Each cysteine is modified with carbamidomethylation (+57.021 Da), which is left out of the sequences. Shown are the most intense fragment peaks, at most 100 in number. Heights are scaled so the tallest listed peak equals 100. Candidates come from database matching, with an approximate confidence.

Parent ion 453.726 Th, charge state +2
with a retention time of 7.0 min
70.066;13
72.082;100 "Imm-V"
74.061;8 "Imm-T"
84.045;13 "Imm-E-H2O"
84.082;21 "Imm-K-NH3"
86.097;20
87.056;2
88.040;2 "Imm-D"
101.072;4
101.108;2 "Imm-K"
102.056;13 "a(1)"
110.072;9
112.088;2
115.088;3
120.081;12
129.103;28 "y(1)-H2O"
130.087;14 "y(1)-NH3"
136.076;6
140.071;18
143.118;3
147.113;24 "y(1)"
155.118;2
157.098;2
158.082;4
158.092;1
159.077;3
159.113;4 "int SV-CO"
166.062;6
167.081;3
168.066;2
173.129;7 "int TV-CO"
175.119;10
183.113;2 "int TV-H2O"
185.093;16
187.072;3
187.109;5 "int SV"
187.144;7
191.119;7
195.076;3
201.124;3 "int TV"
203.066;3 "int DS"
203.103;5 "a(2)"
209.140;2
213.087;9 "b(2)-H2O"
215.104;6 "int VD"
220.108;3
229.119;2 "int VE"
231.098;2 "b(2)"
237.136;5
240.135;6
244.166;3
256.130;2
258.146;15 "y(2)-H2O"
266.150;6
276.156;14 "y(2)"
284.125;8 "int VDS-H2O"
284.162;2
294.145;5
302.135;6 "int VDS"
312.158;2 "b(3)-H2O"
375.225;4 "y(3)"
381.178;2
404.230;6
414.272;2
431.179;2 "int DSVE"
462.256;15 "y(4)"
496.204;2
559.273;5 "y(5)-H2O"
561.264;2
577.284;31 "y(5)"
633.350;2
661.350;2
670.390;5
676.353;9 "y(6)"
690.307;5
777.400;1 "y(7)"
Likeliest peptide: ETVDSVEK
P(correct): 99%
Formula: C37H63N9O17; Bonds covered: 7 of 7; Protein match: Laminin subunit beta-1 (Lamb1, P02469); Residues: 1218-1225; Protein's organism: Mus musculus

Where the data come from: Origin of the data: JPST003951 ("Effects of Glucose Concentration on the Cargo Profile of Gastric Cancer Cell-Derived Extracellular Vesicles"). Sample source (organism): Mus musculus. Protease for the digest: trypsin. Acquisition was done on Q Exactive.